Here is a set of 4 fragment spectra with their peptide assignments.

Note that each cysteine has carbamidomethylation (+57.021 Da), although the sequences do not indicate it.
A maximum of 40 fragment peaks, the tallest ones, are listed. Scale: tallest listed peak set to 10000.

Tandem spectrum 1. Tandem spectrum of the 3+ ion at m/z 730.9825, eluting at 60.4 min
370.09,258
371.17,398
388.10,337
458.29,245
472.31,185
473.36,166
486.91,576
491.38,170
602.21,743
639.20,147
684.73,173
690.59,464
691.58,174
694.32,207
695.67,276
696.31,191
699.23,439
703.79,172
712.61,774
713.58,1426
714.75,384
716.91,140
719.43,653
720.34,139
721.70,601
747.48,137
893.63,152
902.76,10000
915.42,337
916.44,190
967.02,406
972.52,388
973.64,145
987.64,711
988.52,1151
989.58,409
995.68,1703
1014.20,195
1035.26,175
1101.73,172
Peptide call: SNGEPCCEWVGPAGSGHYVK (strong)
Precursor error: -0.1 ppm; Backbone bonds with an ion: 5 of 19; Protein match: 6-phosphogluconate dehydrogenase, decarboxylating 2 (GND2, P53319); Location: 166-185
Peak labels:
370.09,258 [b4-H2O]
371.17,398 [b4-NH3]
388.10,337 [b4]
458.29,245 [y9 2+]
472.31,185 [?]
473.36,166 [?]
486.91,576 [y10 2+]
491.38,170 [?]
602.21,743 [?]
639.20,147 [?]
684.73,173 [?]
690.59,464 [?]
691.58,174 [?]
694.32,207 [?]
695.67,276 [?]
696.31,191 [?]
699.23,439 [?]
703.79,172 [?]
712.61,774 [?]
713.58,1426 [b13-H2O 2+]
714.75,384 [?]
716.91,140 [?]
719.43,653 [?]
720.34,139 [?]
721.70,601 [?]
747.48,137 [?]
893.63,152 [?]
902.76,10000 [y16 2+]
915.42,337 [y9]
916.44,190 [y9 M+1]
967.02,406 [y17 2+]
972.52,388 [y10]
973.64,145 [y10 M+1]
987.64,711 [?]
988.52,1151 [?]
989.58,409 [?]
995.68,1703 [y18 2+]
1014.20,195 [?]
1035.26,175 [?]
1101.73,172 [?]

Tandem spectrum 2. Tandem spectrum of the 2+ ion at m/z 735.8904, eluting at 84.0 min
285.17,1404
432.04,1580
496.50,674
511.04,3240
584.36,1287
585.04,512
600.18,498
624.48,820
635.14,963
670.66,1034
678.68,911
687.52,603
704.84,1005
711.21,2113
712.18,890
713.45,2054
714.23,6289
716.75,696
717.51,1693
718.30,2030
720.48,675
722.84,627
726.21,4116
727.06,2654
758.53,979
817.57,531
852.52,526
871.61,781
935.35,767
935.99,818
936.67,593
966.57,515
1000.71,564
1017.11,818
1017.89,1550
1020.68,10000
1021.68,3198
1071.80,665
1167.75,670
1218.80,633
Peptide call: DHFAELATNAILR (strong)
Precursor error: +2.4 ppm; Backbone bonds with an ion: 7 of 12; Protein match: T-complex protein 1 subunit beta (CCT2, P39076); Location: 171-183
Peak labels:
285.17,1404 [?]
432.04,1580 [?]
496.50,674 [?]
511.04,3240 [?]
584.36,1287 [?]
585.04,512 [?]
600.18,498 [b5]
624.48,820 [?]
635.14,963 [?]
670.66,1034 [?]
678.68,911 [y12 2+]
687.52,603 [y6]
704.84,1005 [?]
711.21,2113 [?]
712.18,890 [?]
713.45,2054 [b6]
714.23,6289 [?]
716.75,696 [?]
717.51,1693 [?]
718.30,2030 [?]
720.48,675 [?]
722.84,627 [?]
726.21,4116 [?]
727.06,2654 [?]
758.53,979 [y7]
817.57,531 [?]
852.52,526 [?]
871.61,781 [y8]
935.35,767 [?]
935.99,818 [?]
936.67,593 [?]
966.57,515 [?]
1000.71,564 [y9]
1017.11,818 [?]
1017.89,1550 [?]
1020.68,10000 [?]
1021.68,3198 [?]
1071.80,665 [y10]
1167.75,670 [?]
1218.80,633 [y11]

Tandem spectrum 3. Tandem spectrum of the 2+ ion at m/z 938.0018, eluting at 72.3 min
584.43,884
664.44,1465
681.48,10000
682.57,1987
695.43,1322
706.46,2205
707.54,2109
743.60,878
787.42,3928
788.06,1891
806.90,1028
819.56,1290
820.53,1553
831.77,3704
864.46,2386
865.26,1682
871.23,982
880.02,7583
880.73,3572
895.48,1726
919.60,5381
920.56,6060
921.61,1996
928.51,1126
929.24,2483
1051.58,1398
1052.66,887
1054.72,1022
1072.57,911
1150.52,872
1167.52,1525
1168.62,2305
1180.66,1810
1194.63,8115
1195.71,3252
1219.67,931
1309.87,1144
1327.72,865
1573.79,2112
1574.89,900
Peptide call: NVPVRDGVTIEFSTNVK (very strong)
Precursor error: -0.4 ppm; Backbone bonds with an ion: 5 of 16
Peak labels:
584.43,884 [?]
664.44,1465 [b6-NH3]
681.48,10000 [b6]
682.57,1987 [b6 M+1]
695.43,1322 [y6]
706.46,2205 [?]
707.54,2109 [?]
743.60,878 [?]
787.42,3928 [?]
788.06,1891 [?]
806.90,1028 [?]
819.56,1290 [b8-H2O]
820.53,1553 [b8-NH3]
831.77,3704 [y15 2+]
864.46,2386 [?]
865.26,1682 [?]
871.23,982 [?]
880.02,7583 [?]
880.73,3572 [?]
895.48,1726 [?]
919.60,5381 [?]
920.56,6060 [b9-H2O or y8-NH3]
921.61,1996 [?]
928.51,1126 [?]
929.24,2483 [p-H2O 2+]
1051.58,1398 [b10]
1052.66,887 [b10 M+1]
1054.72,1022 [?]
1072.57,911 [?]
1150.52,872 [?]
1167.52,1525 [?]
1168.62,2305 [?]
1180.66,1810 [b11]
1194.63,8115 [y11]
1195.71,3252 [y11 M+1]
1219.67,931 [?]
1309.87,1144 [y12 or b12-H2O]
1327.72,865 [b12]
1573.79,2112 [?]
1574.89,900 [?]

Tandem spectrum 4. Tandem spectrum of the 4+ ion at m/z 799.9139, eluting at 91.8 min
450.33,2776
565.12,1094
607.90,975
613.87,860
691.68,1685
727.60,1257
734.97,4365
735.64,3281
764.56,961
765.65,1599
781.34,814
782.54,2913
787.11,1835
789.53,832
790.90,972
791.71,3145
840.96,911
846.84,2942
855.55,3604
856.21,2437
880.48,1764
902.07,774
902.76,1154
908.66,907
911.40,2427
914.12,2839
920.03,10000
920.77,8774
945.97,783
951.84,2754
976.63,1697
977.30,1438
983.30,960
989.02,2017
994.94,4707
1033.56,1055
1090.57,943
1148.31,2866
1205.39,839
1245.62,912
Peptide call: MDNVISQLDTKIFNEDLVFANDLSLTLK (strong)
Precursor error: -3.4 ppm; Backbone bonds with an ion: 4 of 27; Protein match: Endoplasmic oxidoreductin-1 (ERO1, Q03103); Location: 306-333
Peak labels:
450.33,2776 [?]
565.12,1094 [?]
607.90,975 [?]
613.87,860 [?]
691.68,1685 [?]
727.60,1257 [?]
734.97,4365 [?]
735.64,3281 [?]
764.56,961 [?]
765.65,1599 [?]
781.34,814 [?]
782.54,2913 [?]
787.11,1835 [?]
789.53,832 [y7 or y14 2+]
790.90,972 [?]
791.71,3145 [?]
840.96,911 [?]
846.84,2942 [y15 2+ or y22 3+]
855.55,3604 [?]
856.21,2437 [?]
880.48,1764 [?]
902.07,774 [?]
902.76,1154 [?]
908.66,907 [?]
911.40,2427 [?]
914.12,2839 [?]
920.03,10000 [y16 2+]
920.77,8774 [?]
945.97,783 [?]
951.84,2754 [?]
976.63,1697 [y17 2+]
977.30,1438 [?]
983.30,960 [?]
989.02,2017 [b17 2+]
994.94,4707 [?]
1033.56,1055 [?]
1090.57,943 [?]
1148.31,2866 [?]
1205.39,839 [y21 2+]
1245.62,912 [b11]

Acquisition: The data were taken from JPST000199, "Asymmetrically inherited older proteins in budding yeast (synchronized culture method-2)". This one is from Saccharomyces cerevisiae. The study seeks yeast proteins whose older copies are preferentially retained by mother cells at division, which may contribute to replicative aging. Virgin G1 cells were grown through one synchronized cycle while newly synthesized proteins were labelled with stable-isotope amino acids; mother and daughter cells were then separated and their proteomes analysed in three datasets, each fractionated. Digestion: trypsin. Instrument for these spectra: LTQ Orbitrap. Fragment masses are of low resolution, good to about 0.5 m/z.